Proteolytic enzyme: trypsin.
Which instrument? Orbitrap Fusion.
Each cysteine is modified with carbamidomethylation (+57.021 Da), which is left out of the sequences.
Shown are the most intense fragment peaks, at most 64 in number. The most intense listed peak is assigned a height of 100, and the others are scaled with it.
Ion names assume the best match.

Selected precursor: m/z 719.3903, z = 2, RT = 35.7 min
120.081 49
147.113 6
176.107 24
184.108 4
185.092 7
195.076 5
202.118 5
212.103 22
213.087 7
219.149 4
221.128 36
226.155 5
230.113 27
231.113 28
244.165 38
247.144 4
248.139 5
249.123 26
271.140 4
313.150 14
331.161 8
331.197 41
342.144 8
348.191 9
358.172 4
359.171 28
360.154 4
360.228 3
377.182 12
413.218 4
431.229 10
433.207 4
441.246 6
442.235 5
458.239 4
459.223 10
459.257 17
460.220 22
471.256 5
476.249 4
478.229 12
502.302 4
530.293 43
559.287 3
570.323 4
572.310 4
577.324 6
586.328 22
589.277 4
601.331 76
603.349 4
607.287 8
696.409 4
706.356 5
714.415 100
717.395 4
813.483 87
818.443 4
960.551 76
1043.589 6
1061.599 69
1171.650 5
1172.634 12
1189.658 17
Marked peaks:
147.113 y1
244.165 y2
331.197 y3
459.257 y4
530.293 y5
601.331 y6
714.415 y7
813.483 y8
960.551 y9
1061.599 y10
1189.658 y11
249.123 b2
377.182 b3
478.229 b4
226.155 y2-H2O
441.246 y4-H2O
696.409 y7-H2O
1043.589 y10-H2O
1171.650 y11-H2O
1172.634 y11-NH3
586.328 y11-H2O++
231.113 b2-H2O
359.171 b3-H2O
360.154 b3-NH3
460.220 b4-H2O
607.287 b5-H2O
706.356 b6-H2O
221.128 a2
185.092 int(SP)
202.118 int(TQ-CO)
212.103 int(TQ-H2O)
219.149 int(FV-CO)
230.113 int(TQ)
247.144 int(FV)
271.140 int(AAQ)
313.150 int(QSP)
331.161 int(TQT)
348.191 int(TFV)
358.172 int(AAQS)
360.228 int(FVL)
476.249 int(QTFV)
120.081 imm(F)
Leading candidate: FTQTFVLAAQSPK (0.99)
Mods: none; Calculated mass: 1436.7664 Da; Explained intensity: 88%; Cleavages seen: 11 of 12; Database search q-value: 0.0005; Order not shown by the fragments: F1-T2